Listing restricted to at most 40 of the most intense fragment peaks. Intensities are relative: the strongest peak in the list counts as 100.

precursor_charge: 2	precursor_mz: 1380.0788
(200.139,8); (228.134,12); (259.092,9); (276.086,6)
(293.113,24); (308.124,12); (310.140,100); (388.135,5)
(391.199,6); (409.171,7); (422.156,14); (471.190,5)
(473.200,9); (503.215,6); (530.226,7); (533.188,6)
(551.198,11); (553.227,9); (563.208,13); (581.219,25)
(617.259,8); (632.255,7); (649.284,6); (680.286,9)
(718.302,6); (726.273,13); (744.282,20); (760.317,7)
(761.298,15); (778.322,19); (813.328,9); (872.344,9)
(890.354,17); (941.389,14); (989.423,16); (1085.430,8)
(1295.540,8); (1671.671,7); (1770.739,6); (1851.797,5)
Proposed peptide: QVYEEEYGSNLEDDVVGDTSGYYQ [99%]
Mods: none
Calculated mass: 2758.1406 Da
Precursor error: +0.9 ppm
Share of listed intensity explained: 78%
Cleavages seen: 14 of 23
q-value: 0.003
From protein: Annexin A5 (Anxa5, P48036)
Location: 125-148
Species: Mus musculus
Precursor neutral mass: 2758.143 Da
Cleavage: one end was not made by the enzyme
Order taken from the database: Q1-V2, G8-S9, N10-D14, G17-D18, Y23-Q24
Peak labels: 310.140 y2, 293.113 y2-NH3, 778.322 b6, 890.354 y8, 989.423 y9, 761.298 b6-NH3, 422.156 int YEE, 941.389 b7, 228.134 b2, 308.124 int YGS, 551.198 int YEEE, 259.092 int EE, 473.200 y3, 872.344 y8-H2O, 617.259 y5, 200.139 a2, 1295.540 b11-NH3, 1085.430 b9, 632.255 b5-NH3, 760.317 b6-H2O, 409.171 int TSGY, 1671.671 b14, 530.226 y4, 1770.739 b15, 718.302 y6, 649.284 b5, 391.199 b3, 503.215 b4-NH3, 388.135 int EEE, 1851.797 b16-H2O, 471.190 int SGYY

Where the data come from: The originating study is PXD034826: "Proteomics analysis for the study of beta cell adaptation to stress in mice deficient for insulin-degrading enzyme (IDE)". The sample was taken from Mus musculus. Recorded for this sample: strain: NOD; material: pancreatic islets. Proteolysis: trypsin. Analysis was carried out on timsTOF. Fragment peaks have been charge-reduced to 1+ wherever their charge could be determined.